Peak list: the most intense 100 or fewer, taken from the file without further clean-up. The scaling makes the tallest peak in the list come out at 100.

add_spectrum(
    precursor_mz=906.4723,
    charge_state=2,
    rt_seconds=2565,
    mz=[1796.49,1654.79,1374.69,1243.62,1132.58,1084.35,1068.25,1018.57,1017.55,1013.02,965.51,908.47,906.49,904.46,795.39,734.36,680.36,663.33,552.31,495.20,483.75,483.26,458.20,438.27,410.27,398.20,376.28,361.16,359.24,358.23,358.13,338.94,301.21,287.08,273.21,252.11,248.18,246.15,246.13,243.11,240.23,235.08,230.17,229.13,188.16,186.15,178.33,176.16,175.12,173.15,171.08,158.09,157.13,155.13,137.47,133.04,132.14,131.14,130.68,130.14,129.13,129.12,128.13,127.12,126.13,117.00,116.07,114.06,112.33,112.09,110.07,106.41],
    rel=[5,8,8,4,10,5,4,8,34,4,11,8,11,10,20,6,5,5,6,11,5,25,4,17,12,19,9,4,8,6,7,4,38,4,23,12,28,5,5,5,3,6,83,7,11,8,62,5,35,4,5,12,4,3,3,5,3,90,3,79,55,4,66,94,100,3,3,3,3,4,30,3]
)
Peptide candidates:
* [TMT6plex]-AHNQDLGLAGSC[Carbamidomethyl]LAR [0.99]
Modified residues: a TMT 6/10/11-plex tag on the N-terminus and carbamidomethylation on C12; Formula: C72[13C]4H127N24[15N]O24S; Calculated mass: 1810.9311 Da; Mass error: -0.6 ppm; Protein: Collagen alpha-2(IV) chain (COL4A2, P08572); Precursor neutral mass: 1810.930 Da
Annotation:
Imm-H: 110.07
Imm-R-NH3: 112.09
reporter ion: 126.13
reporter ion: 127.12
reporter ion: 128.13
reporter ion: 129.13
reporter ion: 130.14
reporter ion: 131.14
reporter ion 13C: 132.14
Imm-C(cam): 133.04
y1-NH3: 158.09
y1: 175.12
y2-NH3: 229.13
whole tag: 230.17
NQ internal: 243.11
y2: 246.15
HN internal: 252.11
a1: 273.21
b1: 301.21
y3: 359.24
SC[Carbamidomethyl]L internal: 361.16
a2: 410.27
b2: 438.27
b7++: 483.26
HNQD internal: 495.20
b3: 552.31
y6: 663.33
b4: 680.36
y7: 734.36
b5: 795.39
y9: 904.46
b6: 908.47
b7: 965.51
y10: 1017.55
y11: 1132.58
y12-NH3: 1243.62
y13: 1374.69

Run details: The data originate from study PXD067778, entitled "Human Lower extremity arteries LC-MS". Sampled organism(s): Homo sapiens. Conditions of this sample: material: lower extremity artery. Proteolysis: trypsin. Run on TripleTOF 5600, fragmented with HCD.